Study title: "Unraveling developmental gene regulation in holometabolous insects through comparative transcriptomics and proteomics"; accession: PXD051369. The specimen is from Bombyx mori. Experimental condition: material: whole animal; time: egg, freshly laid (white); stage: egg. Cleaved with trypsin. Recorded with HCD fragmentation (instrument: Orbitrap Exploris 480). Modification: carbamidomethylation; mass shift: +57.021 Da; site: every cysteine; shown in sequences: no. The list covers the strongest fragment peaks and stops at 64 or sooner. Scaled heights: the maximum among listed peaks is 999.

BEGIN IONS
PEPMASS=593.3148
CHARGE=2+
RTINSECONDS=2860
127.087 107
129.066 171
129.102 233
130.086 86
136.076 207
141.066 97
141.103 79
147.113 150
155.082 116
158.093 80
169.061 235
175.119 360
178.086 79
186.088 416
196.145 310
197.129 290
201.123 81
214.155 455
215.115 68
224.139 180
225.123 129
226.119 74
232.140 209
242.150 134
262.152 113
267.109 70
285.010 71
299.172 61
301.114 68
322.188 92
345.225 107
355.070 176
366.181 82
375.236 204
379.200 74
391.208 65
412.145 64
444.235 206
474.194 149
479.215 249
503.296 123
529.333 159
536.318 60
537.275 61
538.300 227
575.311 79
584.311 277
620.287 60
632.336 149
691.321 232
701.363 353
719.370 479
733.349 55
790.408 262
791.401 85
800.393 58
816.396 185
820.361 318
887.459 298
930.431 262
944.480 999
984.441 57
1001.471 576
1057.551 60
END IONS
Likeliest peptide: QLGPASEQSLR, 99%
Mods: none | Chemical formula: C49H84N16O18 | Monoisotopic mass: 1184.6149 Da | Intensity explained: 45% | Cleavages seen: 8 of 10 | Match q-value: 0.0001 | Protein's organism: Bombyx mori | Order taken from the database: Q1-L2, S9-L10
Labelled peaks: 175.119 (y1) | 375.236 (y3) | 503.296 (y4) | 632.336 (y5) | 719.370 (y6) | 790.408 (y7) | 887.459 (y8) | 444.235 (y8++) | 944.480 (y9) | 242.150 (b2) | 299.172 (b3) | 158.093 (y1-NH3) | 701.363 (y6-H2O) | 224.139 (b2-H2O) | 225.123 (b2-NH3) | 379.200 (b4-NH3) | 214.155 (a2) | 584.311 (p-H2O++) | 127.087 (int GP-CO) | 155.082 (int GP) | 201.123 (int SL) | 226.119 (int GPA)
Probably co-isolated: DLHEACDLGR [z=2] - 232.140 (y2) | 345.225 (y3) | 620.287 (y5) | 691.321 (y6) | 820.361 (y7)